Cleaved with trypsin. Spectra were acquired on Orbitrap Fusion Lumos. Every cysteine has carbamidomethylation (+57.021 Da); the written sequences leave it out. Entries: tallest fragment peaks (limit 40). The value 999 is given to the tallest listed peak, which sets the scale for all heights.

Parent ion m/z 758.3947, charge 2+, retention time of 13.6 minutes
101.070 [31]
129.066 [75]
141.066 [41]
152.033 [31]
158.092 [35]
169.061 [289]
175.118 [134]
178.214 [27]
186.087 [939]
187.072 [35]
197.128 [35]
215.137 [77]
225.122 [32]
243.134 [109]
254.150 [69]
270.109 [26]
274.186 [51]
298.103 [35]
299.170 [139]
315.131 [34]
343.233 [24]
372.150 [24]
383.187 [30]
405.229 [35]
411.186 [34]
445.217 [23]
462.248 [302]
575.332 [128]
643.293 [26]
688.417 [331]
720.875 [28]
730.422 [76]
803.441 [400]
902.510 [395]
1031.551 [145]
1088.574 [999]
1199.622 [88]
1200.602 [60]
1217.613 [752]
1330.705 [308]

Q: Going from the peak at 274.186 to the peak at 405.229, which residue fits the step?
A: The step is 131.043; methionine (M) has residue mass 131.040 and matches it.

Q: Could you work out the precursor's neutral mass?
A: M = (m/z − 1.00728) × 2 = 1514.775 Da.

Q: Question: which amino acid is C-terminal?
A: Arginine, symbol R.

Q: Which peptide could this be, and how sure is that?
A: GQIEGEVDLIGMVR (secure)

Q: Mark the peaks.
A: 101.070 [Imm-Q], 158.092 [a2], 169.061 [b2-NH3], 175.118 [y1], 186.087 [b2], 187.072 [EG internal], 215.137 [IE-CO internal], 225.122 [IE-H2O internal], 243.134 [IE internal], 274.186 [y2], 299.170 [b3], 405.229 [y3], 411.186 [b4-NH3], 445.217 [y4-NH3], 462.248 [y4], 575.332 [y5], 688.417 [y6], 720.875 [y13-H2O 2+], 803.441 [y7], 902.510 [y8], 1031.551 [y9], 1088.574 [y10], 1217.613 [y11], 1330.705 [y12]

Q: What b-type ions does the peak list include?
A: b2 and b3.

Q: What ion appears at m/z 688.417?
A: Identity of m/z 688.417: y6 - the last 6 residues (LIGMVR), charge 1+.